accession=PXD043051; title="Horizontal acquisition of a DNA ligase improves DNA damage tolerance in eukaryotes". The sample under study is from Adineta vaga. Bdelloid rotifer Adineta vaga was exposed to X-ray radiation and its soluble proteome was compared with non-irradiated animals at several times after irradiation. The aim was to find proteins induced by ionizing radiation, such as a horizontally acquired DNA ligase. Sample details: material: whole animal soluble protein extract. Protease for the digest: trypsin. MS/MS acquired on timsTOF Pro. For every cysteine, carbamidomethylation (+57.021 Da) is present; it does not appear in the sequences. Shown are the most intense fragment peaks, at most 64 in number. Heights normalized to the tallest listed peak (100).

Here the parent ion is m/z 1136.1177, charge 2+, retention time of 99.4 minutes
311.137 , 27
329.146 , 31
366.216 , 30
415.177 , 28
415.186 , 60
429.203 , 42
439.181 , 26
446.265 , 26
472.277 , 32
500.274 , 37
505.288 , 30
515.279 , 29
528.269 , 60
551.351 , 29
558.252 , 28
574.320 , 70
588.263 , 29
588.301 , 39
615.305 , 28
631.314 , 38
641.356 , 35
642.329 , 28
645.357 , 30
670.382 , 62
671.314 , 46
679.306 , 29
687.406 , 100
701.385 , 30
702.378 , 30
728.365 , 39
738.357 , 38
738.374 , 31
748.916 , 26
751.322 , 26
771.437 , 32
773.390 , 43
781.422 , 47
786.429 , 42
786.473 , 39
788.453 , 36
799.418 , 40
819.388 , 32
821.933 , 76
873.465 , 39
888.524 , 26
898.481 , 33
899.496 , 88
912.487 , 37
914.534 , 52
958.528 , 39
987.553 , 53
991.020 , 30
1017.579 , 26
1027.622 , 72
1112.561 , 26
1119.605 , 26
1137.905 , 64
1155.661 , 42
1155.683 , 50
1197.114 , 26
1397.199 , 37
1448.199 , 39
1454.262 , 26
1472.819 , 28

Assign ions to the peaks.
ion	m/z
y6	687.406
y9	1027.622
y5	574.320
y6-17	670.382
b5	528.269
int(DEAV)	415.186
y8	914.534
y10	1155.683
b8-18	781.422
b4	429.203
b8	799.418
y7	786.473
a5	500.274
b6	641.356
b9	898.481
y13	1472.819
y4	446.265

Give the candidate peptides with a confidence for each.
* LDEAVLSAVSMQIQVIQDALK, probability 0.99

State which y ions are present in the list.
y4, y5, y6, y7, y8, y9, y10 and y13.

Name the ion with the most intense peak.
m/z 687.406: y6, the last 6 residues (IQDALK), charge 1+.

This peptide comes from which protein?
Cytoplasmic dynein 2 heavy chain 1 (XAT740_LOCUS18545, A0A814PFK8, Adineta ricciae), residues 1790 to 1810; it is shared, with other genes numbering 16.